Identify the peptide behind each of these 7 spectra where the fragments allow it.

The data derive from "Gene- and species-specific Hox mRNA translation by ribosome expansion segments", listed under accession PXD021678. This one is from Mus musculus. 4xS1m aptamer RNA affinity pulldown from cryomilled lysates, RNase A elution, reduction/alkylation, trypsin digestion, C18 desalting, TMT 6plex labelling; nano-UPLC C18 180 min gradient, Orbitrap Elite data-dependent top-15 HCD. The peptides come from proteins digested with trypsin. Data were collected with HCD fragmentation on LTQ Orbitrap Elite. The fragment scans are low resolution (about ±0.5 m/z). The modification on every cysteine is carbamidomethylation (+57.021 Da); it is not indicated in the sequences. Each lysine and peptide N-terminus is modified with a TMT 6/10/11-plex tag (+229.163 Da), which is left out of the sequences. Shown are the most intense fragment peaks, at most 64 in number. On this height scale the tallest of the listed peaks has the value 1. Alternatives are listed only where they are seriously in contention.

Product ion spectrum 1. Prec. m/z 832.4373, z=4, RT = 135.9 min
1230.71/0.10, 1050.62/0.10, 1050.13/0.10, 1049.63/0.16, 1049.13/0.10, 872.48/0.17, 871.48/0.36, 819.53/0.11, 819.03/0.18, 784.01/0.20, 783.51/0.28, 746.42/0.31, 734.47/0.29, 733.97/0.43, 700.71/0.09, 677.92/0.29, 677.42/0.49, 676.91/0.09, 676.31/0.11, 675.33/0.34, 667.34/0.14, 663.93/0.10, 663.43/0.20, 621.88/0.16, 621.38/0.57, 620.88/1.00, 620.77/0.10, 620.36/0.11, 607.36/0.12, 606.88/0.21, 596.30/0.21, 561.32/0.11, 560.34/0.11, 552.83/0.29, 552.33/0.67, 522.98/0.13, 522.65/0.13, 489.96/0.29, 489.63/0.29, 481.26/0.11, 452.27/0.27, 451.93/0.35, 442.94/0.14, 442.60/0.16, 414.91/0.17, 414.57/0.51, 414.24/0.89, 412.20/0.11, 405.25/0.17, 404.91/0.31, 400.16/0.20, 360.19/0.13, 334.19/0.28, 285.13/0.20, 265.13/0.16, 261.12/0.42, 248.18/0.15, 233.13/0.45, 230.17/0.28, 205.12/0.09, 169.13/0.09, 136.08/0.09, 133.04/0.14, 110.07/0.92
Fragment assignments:
  205.12 y2 +SV
  675.33 y6
  871.48 y8 +PV
  1230.71 y11 +PYV
  560.34 b3 +TTQ
  746.42 b5 +AN(deam)
  552.33 b6^2 +K
  620.88 b7^2 +H
  677.42 b8^2 +I
  733.97 b9^2 +I
  783.51 b10^2 +V
  819.03 b11^2 +A
  1049.13 b15^2
  414.24 b2-H2O
  110.07 H immonium
  136.08 Y immonium
  676.31 y6+i
  872.48 y8+i
Best hit: TTQAN(deam)KHIIVACEGNPYVPVHFDASV
How sure: medium
Other possibilities: TTQ(deam)ANKHIIVACEGNPYVPVHFDASV - very low
The fragments leave the site open.

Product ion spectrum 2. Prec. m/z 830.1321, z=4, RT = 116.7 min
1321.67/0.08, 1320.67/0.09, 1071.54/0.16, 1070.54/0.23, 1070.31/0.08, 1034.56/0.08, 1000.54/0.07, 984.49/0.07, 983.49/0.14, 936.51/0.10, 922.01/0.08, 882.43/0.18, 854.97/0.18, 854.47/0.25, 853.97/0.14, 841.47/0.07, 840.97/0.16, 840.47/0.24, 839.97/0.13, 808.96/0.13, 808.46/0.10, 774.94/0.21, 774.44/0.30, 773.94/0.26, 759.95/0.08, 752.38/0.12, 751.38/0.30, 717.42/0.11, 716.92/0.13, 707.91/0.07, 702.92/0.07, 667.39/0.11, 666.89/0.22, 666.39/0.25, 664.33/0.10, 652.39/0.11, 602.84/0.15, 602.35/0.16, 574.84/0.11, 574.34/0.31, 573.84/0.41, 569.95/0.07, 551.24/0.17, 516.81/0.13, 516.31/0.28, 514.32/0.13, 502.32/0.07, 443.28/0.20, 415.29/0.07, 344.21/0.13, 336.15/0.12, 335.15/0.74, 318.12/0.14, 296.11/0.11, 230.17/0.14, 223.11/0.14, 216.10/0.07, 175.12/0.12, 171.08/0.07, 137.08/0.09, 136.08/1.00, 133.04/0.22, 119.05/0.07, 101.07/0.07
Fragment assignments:
  175.12 y1 +R
  335.15 y2 +C
  551.24 y4 +TD
  664.33 y5 +I
  751.38 y6 +S
  882.43 y7 +M
  983.49 y8 +T
  1070.54 y9 +S
  1320.67 y11 +SY
  344.21 b1 +N
  443.28 b2 +V
  514.32 b3 +A
  516.31 b5^2 +CK
  573.84 b6^2 +N(deam)
  602.35 b7^2 +G
  666.39 b8^2 +Q
  716.92 b9^2 +T
  773.94 b10^2 +N
  853.97 b11^2 +C
  318.12 y2-NH3
  415.29 a2
  136.08 Y immonium
  752.38 y6+i
  984.49 y8+i
  1071.54 y9+i
  1321.67 y11+i
Best hit: NVACKN(deam)GQTNCYQSYSTMSITDCR
How sure: high
Backbone bonds with an ion: 19 of 23

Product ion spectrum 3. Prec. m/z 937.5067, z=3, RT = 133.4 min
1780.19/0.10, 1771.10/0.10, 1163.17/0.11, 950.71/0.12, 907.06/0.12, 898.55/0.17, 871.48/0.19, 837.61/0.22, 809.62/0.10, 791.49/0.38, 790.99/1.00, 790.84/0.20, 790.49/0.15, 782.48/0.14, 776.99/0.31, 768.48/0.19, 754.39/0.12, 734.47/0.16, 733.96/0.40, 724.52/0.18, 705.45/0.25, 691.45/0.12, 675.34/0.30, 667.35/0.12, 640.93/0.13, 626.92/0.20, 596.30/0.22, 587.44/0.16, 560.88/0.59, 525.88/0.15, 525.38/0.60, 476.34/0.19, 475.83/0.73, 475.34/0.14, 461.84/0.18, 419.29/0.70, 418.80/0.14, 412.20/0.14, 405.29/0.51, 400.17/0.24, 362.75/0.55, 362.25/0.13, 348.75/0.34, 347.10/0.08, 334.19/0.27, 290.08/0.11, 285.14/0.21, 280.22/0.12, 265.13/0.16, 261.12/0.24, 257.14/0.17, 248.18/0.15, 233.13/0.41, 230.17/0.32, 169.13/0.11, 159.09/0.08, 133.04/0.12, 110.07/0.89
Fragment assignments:
  675.34 y6
  871.48 y8 +PV
  587.44 b1 +K
  724.52 b2 +H
  362.75 b2^2
  837.61 b3 +I
  419.29 b3^2
  950.71 b4 +I
  475.83 b4^2
  525.38 b5^2 +V
  560.88 b6^2 +A
  640.93 b7^2 +C
  705.45 b8^2 +E
  733.96 b9^2 +G
  790.99 b10^2 +N
  898.55 b20^3
  809.62 a3
  110.07 H immonium
Best hit: KHIIVACEGNPYVPVHFDASV
How sure: high
Backbone bonds with an ion: 13 of 20
Peptide ends: one end was not made by the enzyme

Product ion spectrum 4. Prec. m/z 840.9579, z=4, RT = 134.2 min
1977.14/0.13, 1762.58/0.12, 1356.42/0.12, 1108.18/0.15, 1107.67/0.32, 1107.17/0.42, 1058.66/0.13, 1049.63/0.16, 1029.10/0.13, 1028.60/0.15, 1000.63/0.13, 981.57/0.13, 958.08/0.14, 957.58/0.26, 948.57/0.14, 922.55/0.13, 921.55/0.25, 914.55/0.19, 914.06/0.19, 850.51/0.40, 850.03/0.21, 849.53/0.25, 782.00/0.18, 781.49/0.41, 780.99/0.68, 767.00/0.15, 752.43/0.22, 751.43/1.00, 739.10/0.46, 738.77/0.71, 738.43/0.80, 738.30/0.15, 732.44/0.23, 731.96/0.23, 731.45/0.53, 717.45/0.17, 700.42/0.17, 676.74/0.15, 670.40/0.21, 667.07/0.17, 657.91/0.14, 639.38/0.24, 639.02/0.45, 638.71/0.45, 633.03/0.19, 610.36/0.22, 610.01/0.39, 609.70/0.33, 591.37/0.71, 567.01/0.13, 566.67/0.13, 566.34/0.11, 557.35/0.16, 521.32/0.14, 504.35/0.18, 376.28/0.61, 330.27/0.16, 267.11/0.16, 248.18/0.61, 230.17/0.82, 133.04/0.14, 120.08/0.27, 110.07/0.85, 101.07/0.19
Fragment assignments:
  376.28 y1 +K
  504.35 y2 +Q
  591.37 y3 +S
  751.43 y4 +C
  850.51 y5 +V
  921.55 y6 +A
  1049.63 y7 +Q
  1000.63 b4
  657.91 b7^2 +VNT
  731.45 b8^2 +F
  780.99 b9^2 +V
  849.53 b10^2 +H
  914.06 b11^2 +E
  610.01 b11^3
  957.58 b12^2 +S
  639.02 b12^3
  676.74 b13^3 +L
  700.42 b14^3 +A
  1107.17 b15^2 +D
  738.43 b15^3
  948.57 b12-H2O^2
  110.07 H immonium
  120.08 F immonium
  752.43 y4+i
  922.55 y6+i
Best hit: RCKPVNTFVHESLADVQAVCSQK
How sure: high
Backbone bonds with an ion: 17 of 22
Peptide ends: one end was not made by the enzyme

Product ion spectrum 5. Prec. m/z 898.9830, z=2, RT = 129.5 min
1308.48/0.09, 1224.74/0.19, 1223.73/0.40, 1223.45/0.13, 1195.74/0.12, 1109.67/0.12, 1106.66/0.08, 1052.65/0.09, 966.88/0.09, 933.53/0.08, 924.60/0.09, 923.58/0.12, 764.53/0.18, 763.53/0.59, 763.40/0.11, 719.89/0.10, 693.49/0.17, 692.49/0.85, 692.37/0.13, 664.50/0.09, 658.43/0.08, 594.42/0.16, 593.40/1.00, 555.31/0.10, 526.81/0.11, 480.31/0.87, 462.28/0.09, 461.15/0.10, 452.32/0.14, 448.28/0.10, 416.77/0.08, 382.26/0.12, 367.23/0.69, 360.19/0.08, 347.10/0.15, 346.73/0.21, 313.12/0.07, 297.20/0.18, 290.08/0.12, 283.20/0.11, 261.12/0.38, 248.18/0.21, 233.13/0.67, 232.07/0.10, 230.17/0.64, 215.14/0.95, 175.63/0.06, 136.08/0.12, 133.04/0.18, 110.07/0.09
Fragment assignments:
  215.14 y2 +PV
  367.23 b1 +H
  480.31 b2 +I
  593.40 b3 +I
  692.49 b4 +V
  763.53 b5 +A
  923.58 b6 +C
  1052.65 b7 +E
  526.81 b7^2
  1109.67 b8 +G
  555.31 b8^2
  1223.73 b9 +N
  297.20 y3-NH3
  452.32 a2
  664.50 a4
  110.07 H immonium
  136.08 Y immonium
  594.42 b3+i
  693.49 b4+i
  764.53 b5+i
  1224.74 b9+i
Best hit: HIIVACEGNPYVPV
How sure: high
Backbone bonds with an ion: 10 of 13
Peptide ends: one end was not made by the enzyme

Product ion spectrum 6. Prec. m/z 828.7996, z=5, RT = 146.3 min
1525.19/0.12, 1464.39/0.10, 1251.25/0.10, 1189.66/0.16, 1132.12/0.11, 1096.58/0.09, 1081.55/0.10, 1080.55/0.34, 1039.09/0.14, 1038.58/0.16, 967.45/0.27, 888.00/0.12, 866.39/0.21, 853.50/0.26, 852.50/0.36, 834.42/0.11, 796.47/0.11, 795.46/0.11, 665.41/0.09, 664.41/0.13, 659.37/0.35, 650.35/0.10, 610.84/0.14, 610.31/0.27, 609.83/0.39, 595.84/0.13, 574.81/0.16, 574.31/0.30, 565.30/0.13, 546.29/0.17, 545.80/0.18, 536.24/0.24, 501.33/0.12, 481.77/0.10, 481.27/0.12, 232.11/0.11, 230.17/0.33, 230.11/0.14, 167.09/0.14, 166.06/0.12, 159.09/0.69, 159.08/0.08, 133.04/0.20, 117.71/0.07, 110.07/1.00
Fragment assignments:
  536.24 y4
  866.39 y8
  967.45 y9 +T
  1080.55 y10 +L
  888.00 y14^2
  1038.58 y16^2 +WD
  1525.19 y25^2
  501.33 b3 +LGT
  664.41 b4 +Y
  795.46 b5 +M
  852.50 b6 +G
  545.80 b8^2 +HT
  574.31 b9^2 +G
  609.83 b10^2 +A
  659.37 b11^2 +V
  834.42 b6-H2O
  110.07 H immonium
  159.09 W immonium
  1081.55 y10+i
Best hit: LGTYMGHTGAVWCVDADWDTKHVLTGSADNSCR via the M+1 peak
How sure: fairly high
Backbone bonds with an ion: 14 of 32

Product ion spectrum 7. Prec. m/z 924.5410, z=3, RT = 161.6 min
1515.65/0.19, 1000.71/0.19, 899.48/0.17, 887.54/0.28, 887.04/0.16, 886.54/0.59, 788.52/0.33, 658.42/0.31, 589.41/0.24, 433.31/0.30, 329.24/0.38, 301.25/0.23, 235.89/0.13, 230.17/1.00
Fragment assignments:
  433.31 y2 +GK
  589.41 y4 +GV
  788.52 y6 +AQ
  1000.71 y8 +VI
  329.24 b1 +V
  658.42 b4 +ISE
  301.25 a1
  886.54 b6 or b12^2
Best hit: VISELN(deam)GKNIEDVIAQGVGK
How sure: medium
Other possibilities: VISELNGKN(deam)IEDVIAQGVGK - very low